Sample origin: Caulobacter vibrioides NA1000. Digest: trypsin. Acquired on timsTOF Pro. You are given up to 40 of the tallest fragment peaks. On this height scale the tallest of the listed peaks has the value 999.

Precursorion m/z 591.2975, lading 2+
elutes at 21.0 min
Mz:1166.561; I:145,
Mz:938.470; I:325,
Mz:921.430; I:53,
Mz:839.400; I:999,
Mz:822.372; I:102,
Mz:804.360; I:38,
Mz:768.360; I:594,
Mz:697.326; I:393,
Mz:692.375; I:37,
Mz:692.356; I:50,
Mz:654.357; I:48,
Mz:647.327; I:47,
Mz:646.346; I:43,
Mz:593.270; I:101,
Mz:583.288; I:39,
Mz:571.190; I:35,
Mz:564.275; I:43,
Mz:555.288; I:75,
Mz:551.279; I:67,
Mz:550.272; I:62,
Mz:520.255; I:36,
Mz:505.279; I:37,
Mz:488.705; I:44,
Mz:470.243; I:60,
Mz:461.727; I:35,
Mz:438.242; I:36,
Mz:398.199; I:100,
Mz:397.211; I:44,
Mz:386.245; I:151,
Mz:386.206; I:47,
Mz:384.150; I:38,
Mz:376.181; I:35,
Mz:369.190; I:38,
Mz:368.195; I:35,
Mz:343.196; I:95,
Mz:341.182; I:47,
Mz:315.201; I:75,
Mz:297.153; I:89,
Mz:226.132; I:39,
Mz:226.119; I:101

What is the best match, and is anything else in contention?
GSVVAANGQLHE, very strong

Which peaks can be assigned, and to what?
226.119 → b3-H2O
315.201 → a4
343.196 → b4
398.199 → y3
583.288 → y5
697.326 → y6
768.360 → y7
822.372 → y8-NH3
839.400 → y8
921.430 → y9-NH3
938.470 → y9

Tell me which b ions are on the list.
b4.

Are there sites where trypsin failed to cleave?
No site was missed.

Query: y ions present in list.
y3, y5, y6, y7, y8 and y9.

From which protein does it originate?
Fructokinase (CCNA_03849, A0A0H3CE85), residues 250 to 261.